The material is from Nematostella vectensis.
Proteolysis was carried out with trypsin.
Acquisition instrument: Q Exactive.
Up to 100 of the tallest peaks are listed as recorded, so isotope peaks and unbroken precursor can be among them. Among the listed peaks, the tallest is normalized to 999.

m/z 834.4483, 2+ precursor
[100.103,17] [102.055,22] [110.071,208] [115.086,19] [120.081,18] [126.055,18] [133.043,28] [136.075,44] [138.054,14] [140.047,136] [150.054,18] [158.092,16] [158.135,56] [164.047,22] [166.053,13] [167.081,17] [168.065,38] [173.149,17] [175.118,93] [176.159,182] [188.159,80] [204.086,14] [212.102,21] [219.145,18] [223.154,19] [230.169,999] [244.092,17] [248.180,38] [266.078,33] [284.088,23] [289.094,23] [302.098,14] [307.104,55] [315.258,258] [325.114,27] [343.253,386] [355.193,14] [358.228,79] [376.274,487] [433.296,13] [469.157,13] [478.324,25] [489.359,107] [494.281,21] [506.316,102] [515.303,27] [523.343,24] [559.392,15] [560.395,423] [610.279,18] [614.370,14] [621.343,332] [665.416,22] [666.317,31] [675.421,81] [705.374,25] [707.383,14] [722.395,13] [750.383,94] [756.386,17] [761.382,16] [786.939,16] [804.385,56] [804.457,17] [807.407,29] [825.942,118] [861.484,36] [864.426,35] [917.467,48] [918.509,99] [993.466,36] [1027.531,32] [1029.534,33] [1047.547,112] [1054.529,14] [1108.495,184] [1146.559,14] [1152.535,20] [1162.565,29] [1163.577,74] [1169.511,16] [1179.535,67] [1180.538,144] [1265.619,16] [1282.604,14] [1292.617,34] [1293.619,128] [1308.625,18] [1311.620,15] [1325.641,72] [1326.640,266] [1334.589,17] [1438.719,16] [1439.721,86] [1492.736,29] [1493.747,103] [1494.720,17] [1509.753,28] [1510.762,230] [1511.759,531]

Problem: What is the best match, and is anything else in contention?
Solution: [TMT6plex]-IYDEGGEDAIK[TMT6plex]
Reliability: almost certain

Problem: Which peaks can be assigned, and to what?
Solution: E immonium at 102.055; Y immonium at 136.075; whole tag at 230.169; EGG internal at 244.092; DEG-H2O internal at 284.088; DEG internal at 302.098; a1 at 315.258; b1 at 343.253; y1 at 376.274; a2 at 478.324; y2 at 489.359; b2 at 506.316; y3 at 560.395; b3 at 621.343; y4 at 675.421; a4 at 722.395; b4 at 750.383; y5 at 804.457; b5 at 807.407; y6 at 861.484; b6 at 864.426; y7 at 918.509; b7 at 993.466; y8-H2O at 1029.534; y8 at 1047.547; b8 at 1108.495; y9 at 1162.565; b9 at 1179.535; b10 at 1292.617; y10 at 1325.641

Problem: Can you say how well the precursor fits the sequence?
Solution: Calculation gives m/z 834.4483, hence an error of +0.1 ppm.

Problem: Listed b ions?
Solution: b1, b2, b3, b4, b5, b6, b7, b8, b9 and b10.

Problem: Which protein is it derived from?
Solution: DnaJ homolog subfamily A member 1 (NEMVEDRAFT_v1g241689, A7RZ26), residues 63 to 73.